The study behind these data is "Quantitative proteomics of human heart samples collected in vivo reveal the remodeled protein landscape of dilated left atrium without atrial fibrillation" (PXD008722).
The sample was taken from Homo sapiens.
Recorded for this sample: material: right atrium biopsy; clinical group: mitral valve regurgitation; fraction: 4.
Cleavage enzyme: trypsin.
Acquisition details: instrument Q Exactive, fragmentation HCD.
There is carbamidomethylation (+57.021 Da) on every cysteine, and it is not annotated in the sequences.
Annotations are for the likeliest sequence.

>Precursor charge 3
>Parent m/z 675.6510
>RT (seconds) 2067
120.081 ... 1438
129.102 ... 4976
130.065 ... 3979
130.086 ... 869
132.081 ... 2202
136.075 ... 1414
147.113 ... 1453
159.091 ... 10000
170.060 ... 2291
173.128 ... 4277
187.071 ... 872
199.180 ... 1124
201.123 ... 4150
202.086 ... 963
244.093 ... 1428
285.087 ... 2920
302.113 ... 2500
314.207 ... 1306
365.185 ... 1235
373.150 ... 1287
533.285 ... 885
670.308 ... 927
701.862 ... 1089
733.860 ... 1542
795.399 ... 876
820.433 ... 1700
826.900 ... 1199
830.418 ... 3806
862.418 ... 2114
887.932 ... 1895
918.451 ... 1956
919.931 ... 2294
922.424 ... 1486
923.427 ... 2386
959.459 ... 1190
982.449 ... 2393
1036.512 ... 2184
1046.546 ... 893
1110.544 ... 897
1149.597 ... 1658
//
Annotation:
129.102 y1-H2O
130.086 y1-NH3
147.113 y1
159.091 Imm-W
302.113 b2
365.185 y3
373.150 b3
701.862 y13-CH4SO++
733.860 y13++
826.900 y14++
830.418 y15-CH4SO++
862.418 y15++
887.932 y16-CH4SO++
918.451 y9-CH4SO
919.931 y16++
982.449 y9
1046.546 y10-CH4SO
1110.544 y10
Best hit: WDAWNELKGTSKEDAM(+15.99)K
How sure: 99%
Modifications: oxidation on M16
Formula: C88H133N23O30S
Theoretical neutral mass: 2023.9309 Da
Precursor error: +0.1 ppm
Matched intensity: 50%
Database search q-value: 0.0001
Protein: Acyl-CoA-binding protein (DBI, P07108)
Position in protein: 56-72
Taxon: Homo sapiens
Observed mass: 2023.931 Da
Residues the ladder does not order: N5-L7, G9-D14, A15-M16